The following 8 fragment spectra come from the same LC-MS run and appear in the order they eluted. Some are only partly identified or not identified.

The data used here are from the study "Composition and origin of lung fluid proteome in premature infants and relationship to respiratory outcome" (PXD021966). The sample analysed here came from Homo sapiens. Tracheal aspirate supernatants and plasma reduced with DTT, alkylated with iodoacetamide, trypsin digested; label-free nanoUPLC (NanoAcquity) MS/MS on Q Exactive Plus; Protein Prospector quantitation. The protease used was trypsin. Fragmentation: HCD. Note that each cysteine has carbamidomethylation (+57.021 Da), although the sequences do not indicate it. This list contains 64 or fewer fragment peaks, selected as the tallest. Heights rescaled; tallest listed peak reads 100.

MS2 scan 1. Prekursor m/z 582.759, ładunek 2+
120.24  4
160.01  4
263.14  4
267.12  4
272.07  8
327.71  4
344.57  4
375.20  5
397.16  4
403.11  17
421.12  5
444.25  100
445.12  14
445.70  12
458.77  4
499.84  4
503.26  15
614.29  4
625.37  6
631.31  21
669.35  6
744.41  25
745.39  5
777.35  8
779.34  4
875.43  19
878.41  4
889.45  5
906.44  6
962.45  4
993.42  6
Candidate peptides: {"ECMLQQAER": 0.99}
Molecular formula: C45H77N15O17S2
Matched intensity: 36%
Order not fixed by the main ion series: E1-C2, A7-R9
Fragment ions:
272.07  b2-H2O
375.20  y3
403.11  b3-H2O
421.12  b3
503.26  y4
614.29  y5-NH3
631.31  y5
744.41  y6
875.43  y7

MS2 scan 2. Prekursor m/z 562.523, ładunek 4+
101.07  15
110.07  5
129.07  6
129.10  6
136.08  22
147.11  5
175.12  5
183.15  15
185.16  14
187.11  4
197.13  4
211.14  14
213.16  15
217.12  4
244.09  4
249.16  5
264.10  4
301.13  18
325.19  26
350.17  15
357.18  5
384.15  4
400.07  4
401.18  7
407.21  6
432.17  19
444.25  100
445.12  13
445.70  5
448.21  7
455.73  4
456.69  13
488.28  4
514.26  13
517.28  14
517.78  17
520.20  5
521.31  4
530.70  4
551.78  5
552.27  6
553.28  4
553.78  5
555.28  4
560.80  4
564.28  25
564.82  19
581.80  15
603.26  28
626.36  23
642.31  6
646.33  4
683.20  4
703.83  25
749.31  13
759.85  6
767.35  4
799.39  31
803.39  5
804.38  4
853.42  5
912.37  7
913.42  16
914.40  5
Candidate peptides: {"DRQ(+0.98)LQAQDEEGGGHVPERPK": 0.95}
Molecular formula: C92H147N31O35
Matched intensity: 23%
Order not fixed by the main ion series: D1-Q3, G11-V15, P16-P19
Fragment ions:
101.07  imm. Q
110.07  imm. H
129.10  y1-H2O
147.11  y1
357.18  b6 2+
384.15  b3-NH3
401.18  b3
514.26  b4
517.28  y10 2+
517.78  y10 2+ isotope
581.80  y11 2+
626.36  y5
642.31  b5
646.33  y12 2+
703.83  y13 2+
803.39  y15 2+

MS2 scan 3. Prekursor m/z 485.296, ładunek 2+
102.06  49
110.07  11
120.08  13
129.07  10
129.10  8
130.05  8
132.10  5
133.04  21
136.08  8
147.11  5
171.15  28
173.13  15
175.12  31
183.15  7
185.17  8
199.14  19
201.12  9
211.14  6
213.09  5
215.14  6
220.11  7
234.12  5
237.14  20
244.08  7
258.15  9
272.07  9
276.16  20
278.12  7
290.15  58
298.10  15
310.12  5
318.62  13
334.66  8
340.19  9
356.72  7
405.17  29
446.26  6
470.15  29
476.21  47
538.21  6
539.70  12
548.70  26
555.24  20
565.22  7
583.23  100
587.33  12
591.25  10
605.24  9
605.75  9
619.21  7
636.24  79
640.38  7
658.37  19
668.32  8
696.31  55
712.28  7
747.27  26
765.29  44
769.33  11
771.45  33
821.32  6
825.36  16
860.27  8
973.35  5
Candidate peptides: {"VVLANGQIR": 0.70}
Fragment ions:
171.15  a2
175.12  y1
199.14  b2
587.33  y5
658.37  y6
771.45  y7

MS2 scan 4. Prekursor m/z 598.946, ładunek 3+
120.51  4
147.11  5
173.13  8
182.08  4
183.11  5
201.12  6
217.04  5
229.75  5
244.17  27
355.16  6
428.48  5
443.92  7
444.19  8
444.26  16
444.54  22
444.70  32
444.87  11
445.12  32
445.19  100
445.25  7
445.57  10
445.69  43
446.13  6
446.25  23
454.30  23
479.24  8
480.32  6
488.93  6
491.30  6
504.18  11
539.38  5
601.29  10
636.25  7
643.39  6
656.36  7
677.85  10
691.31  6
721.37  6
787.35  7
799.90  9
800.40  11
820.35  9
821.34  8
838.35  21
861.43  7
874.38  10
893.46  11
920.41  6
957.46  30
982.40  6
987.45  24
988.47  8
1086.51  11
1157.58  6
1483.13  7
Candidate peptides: {"QPEPEQEPGM(+15.99)SDPLPK": 0.55, "QPEPEQEP(+15.99)GMSDPLPK": 0.30}
Too few site-determining ions to place the modification firmly.
Fragment ions, assuming the first:
147.11  y1
244.17  y2
355.16  b3
454.30  y4
479.24  y9 2+
504.18  int. PGM(+15.99)SD
656.36  y6
691.31  b6-H2O
820.35  b7-H2O
821.34  b7-NH3
838.35  b7
957.46  y9
1086.51  y10

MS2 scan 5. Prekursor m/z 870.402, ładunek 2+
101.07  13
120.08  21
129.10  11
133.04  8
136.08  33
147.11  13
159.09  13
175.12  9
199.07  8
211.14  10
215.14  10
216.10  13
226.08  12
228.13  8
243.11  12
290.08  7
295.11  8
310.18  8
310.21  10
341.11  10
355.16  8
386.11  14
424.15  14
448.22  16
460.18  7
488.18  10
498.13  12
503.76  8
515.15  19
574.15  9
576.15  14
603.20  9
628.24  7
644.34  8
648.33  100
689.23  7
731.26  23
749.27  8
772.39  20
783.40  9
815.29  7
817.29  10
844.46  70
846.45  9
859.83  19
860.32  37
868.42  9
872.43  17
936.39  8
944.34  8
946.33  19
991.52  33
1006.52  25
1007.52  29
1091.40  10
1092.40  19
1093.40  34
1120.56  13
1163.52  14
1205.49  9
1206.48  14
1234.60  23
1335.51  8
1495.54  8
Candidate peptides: {"EGGDFNEFPVPEQFK": 0.90}
Molecular formula: C80H110N18O26
Matched intensity: 36%
Order not fixed by the main ion series: E1-N6, P9-V10, P11-F14
Fragment ions:
101.07  imm. Q
120.08  imm. F
129.10  y1-H2O
147.11  y1
216.10  a3
226.08  b3-H2O
341.11  b4-H2O
355.16  int. PEQ
488.18  b5-H2O
603.20  b6-NH3
648.33  y5
731.26  b7-H2O
749.27  b7
844.46  y7
991.52  y8
1120.56  y9

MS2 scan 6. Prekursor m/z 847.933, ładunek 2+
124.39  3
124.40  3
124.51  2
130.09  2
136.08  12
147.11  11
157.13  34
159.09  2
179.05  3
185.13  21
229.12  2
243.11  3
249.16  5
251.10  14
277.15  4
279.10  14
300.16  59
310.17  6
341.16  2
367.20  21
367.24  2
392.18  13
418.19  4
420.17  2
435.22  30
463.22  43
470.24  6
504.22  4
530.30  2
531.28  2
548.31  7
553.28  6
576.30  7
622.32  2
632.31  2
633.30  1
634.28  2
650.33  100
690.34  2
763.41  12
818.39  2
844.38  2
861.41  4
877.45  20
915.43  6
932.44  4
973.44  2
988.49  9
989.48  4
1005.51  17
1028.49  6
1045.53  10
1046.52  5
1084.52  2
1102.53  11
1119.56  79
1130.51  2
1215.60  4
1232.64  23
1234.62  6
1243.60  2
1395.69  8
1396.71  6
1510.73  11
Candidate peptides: {"AIDYINQNLPWGYK": 0.99}
Molecular formula: C80H115N19O22
Matched intensity: 89%
Order not fixed by the main ion series: A1-I2
Fragment ions:
130.09  y1-NH3
136.08  imm. Y
147.11  y1
157.13  a2
159.09  imm. W
185.13  b2
229.12  int. ID
243.11  int. NQ
249.16  int. YI-CO
251.10  int. DY-CO
277.15  int. YI
279.10  int. DY
300.16  b3
310.17  y2
341.16  int. PWG
367.20  y3
392.18  int. IDY
435.22  a4
463.22  b4
470.24  int. INQN
504.22  int. PWGY
548.31  a5
553.28  y4
576.30  b5
633.30  y5-NH3
650.33  y5
690.34  b6
763.41  y6
877.45  y7
915.43  b8-NH3
932.44  b8
988.49  y8-NH3
1005.51  y8
1045.53  b9
1102.53  y9-NH3
1119.56  y9
1232.64  y10
1510.73  y12

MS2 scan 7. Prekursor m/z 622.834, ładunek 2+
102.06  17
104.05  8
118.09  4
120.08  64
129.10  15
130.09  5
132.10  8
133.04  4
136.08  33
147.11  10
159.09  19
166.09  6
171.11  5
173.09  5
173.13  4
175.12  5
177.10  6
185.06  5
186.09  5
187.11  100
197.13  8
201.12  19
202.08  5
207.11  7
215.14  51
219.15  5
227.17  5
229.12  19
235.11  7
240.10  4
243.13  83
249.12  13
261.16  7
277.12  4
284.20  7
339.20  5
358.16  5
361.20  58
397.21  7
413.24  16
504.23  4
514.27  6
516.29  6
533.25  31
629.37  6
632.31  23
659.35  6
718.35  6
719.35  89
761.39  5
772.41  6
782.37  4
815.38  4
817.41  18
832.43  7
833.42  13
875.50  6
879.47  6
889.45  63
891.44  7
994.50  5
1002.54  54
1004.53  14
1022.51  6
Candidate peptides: {"LELGISVGDWR": 0.99}
Molecular formula: C56H89N15O17
Matched intensity: 61%
Order not fixed by the main ion series: L1-E2, G8-D9
Fragment ions:
102.06  imm. E
159.09  imm. W
171.11  int. LG
173.13  int. IS-CO
175.12  y1
187.11  int. SV
201.12  int. IS
215.14  a2
243.13  b2
284.20  int. LGI
361.20  y2
413.24  b4
533.25  y4
632.31  y5
719.35  y6
832.43  y7
889.45  y8
1002.54  y9

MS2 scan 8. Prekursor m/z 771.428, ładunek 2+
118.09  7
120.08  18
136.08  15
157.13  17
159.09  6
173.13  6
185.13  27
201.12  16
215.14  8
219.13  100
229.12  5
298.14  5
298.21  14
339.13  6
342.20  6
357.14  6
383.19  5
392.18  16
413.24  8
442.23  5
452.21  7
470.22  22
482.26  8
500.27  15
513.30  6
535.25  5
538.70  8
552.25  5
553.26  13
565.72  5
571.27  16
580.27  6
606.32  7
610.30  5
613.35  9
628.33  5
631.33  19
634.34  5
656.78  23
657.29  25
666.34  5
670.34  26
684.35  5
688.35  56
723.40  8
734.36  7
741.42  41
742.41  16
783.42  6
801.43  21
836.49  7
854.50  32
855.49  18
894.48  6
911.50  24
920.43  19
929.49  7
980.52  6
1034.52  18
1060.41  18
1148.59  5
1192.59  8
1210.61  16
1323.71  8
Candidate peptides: {"ALLDSLQLGPDSLTV": 0.99}
Molecular formula: C68H116N16O24
Matched intensity: 54%
Order not fixed by the main ion series: A1-L2, P10-L13
Fragment ions:
118.09  y1
157.13  a2
185.13  b2
201.12  y2-H2O
215.14  int. LT
219.13  y2
229.12  int. LD
298.21  b3
342.20  int. LLD
357.14  int. GPDS
383.19  int. LGPD
413.24  b4
482.26  b5-H2O
500.27  b5
613.35  b6
631.33  y6
670.34  y7-H2O
688.35  y7
723.40  b7-H2O
741.42  b7
783.42  y8-H2O
801.43  y8
836.49  b8-H2O
854.50  b8
929.49  y9
1323.71  b13